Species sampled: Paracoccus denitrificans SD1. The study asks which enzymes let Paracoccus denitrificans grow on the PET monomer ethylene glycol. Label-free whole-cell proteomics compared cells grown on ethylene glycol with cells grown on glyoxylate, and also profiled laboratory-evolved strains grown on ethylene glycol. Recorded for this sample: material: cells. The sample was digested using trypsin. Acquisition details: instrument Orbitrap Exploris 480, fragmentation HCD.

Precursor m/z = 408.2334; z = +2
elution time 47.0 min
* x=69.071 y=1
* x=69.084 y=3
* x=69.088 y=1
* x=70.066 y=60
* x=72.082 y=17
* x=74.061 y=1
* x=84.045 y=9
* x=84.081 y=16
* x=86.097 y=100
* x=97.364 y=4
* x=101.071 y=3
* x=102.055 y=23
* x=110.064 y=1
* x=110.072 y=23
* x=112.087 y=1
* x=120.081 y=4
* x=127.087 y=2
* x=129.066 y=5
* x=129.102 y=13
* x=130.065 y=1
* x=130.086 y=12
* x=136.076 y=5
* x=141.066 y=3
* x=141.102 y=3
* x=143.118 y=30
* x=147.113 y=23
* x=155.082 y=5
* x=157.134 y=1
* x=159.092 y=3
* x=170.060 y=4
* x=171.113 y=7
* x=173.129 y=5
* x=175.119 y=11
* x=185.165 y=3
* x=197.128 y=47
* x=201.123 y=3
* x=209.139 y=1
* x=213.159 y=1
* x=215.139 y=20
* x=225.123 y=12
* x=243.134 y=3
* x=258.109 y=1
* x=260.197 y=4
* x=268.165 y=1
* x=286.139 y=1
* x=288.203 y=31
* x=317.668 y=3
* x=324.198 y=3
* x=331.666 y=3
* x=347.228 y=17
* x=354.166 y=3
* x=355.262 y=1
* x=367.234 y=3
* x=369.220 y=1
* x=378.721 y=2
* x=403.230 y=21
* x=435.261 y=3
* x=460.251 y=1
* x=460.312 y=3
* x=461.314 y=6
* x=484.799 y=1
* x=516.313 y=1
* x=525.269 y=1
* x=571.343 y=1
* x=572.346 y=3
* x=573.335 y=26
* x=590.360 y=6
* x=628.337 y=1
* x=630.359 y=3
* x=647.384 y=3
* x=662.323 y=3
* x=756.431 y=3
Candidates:
* ELGIDLR (0.95)
Formula: C35H62N10O12; Error: -3.2 ppm; Bond coverage: 5 of 6; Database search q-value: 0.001; Protein's organism: Paracoccus denitrificans; Order not fixed by the main ion series: E1-L2
Identified fragments:
| m/z | ion |
|---|---|
| 84.045 | immonium E-H2O |
| 86.097 | immonium L/I |
| 102.055 | a1 |
| 112.087 | immonium R-NH3 |
| 175.119 | y1 |
| 215.139 | a2 |
| 225.123 | b2-H2O |
| 243.134 | b2 |
| 286.139 | internal GID |
| 288.203 | y2 |
| 403.230 | y3 |
| 516.313 | y4 |
| 573.335 | y5 |